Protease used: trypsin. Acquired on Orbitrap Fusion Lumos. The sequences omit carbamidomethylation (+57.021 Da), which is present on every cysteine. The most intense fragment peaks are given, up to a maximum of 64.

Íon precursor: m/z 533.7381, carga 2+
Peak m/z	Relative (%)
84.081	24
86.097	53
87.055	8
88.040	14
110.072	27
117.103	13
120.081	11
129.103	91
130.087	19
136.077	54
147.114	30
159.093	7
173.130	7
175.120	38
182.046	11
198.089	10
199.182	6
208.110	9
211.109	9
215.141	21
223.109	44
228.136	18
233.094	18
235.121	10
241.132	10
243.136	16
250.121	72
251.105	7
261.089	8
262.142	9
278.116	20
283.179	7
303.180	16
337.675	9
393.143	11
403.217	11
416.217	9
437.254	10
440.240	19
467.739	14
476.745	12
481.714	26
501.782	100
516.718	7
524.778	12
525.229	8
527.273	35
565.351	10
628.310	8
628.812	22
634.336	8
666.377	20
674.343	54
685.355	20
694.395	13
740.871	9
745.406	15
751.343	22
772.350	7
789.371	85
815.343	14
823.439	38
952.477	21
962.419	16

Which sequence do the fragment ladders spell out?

The neutral mass of the precursor (m/z 533.7381, 2+) is 1065.462 Da.

y-ion series, C-terminus onward, starting at 19.018 (water plus a proton):
y1 175.120: +156.102 = R
y2 303.180: +128.060 = Q
y3 440.240: +137.060 = H
y4 527.273: +87.033 = S
y5 674.343: +147.070 = F
y6 789.371: +115.028 = D
Remaining mass between the last y ion and MH+: 277.10 = possibly N + Y (order not shown)

b ladder, read from the N-terminal end, beginning with a proton (1.007):
b2 278.116: +277.109 = possibly N + Y (order not shown)
b3 393.143: +115.027 = D

Together the steps give [277.109]DFSHQR, with each open stretch written as its mass.

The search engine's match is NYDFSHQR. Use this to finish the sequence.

277.109 Da is NY, whose residues add up to 277.106.
The whole peptide comes to 1065.463 Da, against 1065.462 measured.

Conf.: 99%
Identified fragments: y6 789.371, a2 250.121, imm Y 136.077, y5 674.343, y1 175.120, y4 527.273, imm H 110.072, b2 278.116, y3 440.240, y2 303.180, imm D 88.040, b3 393.143, imm F 120.081, y5^2 337.675, parent-17^2 525.229, a1 87.055, b2-17 261.089, y6-17 772.350
Probable co-eluting peptide: IEEEKYVR/2 at m/z 533.28, with b2 243.136, y3 437.254, y4 565.351, y5 694.395, y6 823.439, y7 952.477